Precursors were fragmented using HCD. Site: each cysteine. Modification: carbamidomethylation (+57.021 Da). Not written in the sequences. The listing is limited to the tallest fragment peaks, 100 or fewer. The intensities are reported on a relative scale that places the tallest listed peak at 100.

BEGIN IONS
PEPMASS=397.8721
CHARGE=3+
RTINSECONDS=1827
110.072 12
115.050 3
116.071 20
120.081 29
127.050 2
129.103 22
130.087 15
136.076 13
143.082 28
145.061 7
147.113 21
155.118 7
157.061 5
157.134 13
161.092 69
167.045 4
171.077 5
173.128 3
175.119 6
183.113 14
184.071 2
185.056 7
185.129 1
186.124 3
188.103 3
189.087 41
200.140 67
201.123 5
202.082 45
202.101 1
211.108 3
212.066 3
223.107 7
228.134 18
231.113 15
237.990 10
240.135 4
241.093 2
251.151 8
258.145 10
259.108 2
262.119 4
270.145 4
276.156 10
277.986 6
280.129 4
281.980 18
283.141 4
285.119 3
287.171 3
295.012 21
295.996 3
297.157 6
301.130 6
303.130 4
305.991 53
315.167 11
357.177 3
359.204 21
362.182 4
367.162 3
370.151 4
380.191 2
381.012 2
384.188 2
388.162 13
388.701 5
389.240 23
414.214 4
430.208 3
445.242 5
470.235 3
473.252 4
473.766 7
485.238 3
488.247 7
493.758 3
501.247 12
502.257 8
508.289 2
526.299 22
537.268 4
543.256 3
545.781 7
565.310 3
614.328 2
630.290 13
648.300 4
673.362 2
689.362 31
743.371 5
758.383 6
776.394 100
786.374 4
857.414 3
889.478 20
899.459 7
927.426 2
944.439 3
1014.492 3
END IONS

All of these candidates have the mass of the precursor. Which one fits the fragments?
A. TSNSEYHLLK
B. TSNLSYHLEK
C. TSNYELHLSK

B, that is, TSNLSYHLEK. b and y ions that find a matching peak: 7 for A, 12 for B and 7 for C.

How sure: 0.99
Assigned peaks:
776.39 y6
161.09 a2
200.14 internal NL-CO
202.08 internal SN
189.09 b2
689.36 y5
389.24 y3
129.10 y1-H2O
526.30 y4
147.11 y1
889.48 y7
228.13 internal NL
130.09 y1-NH3
183.11 internal LS-H2O
388.16 internal SYH
136.08 Imm-Y
110.07 Imm-H
501.25 internal LSYH
315.17 internal SNL
258.15 y2-H2O
276.16 y2
251.15 internal HL
545.78 y9++
297.16 internal SNL-H2O
301.13 internal YH
758.38 y6-H2O
445.24 y7++
201.12 internal LS
171.08 b2-H2O
388.70 y6++
414.21 internal YHL
537.27 y9-NH3++
370.15 internal SYH-H2O
303.13 b3
648.30 b6-H2O
173.13 internal LS-CO
285.12 b3-H2O
543.26 internal YHLE
485.24 b5-H2O
508.29 y4-H2O
380.19 y6-NH3++
184.07 internal SN-H2O